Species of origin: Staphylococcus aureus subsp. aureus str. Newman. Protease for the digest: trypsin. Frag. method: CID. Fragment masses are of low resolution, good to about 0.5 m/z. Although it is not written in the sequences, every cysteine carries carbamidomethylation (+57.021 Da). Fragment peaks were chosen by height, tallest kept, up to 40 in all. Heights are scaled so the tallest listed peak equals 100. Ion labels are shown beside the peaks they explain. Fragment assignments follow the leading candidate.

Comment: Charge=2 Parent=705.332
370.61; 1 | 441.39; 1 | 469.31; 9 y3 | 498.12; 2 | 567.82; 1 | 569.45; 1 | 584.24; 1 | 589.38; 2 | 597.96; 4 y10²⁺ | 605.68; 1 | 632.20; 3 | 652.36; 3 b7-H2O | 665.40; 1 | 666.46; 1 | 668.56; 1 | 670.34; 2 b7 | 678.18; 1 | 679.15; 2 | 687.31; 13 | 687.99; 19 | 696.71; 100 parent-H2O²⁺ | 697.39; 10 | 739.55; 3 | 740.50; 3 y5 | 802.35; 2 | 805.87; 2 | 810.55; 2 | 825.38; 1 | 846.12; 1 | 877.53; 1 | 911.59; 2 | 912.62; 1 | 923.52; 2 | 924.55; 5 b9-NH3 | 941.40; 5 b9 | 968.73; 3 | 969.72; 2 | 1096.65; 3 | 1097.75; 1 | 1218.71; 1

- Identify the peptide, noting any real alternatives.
  QSPGQGDRDFFR (prob. 0.99)

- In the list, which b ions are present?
  b7 and b9.

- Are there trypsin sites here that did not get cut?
  1: after R8.

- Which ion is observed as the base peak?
  Ion: parent-H2O²⁺. m/z: 696.71. Corresponds to the whole peptide after loss of water.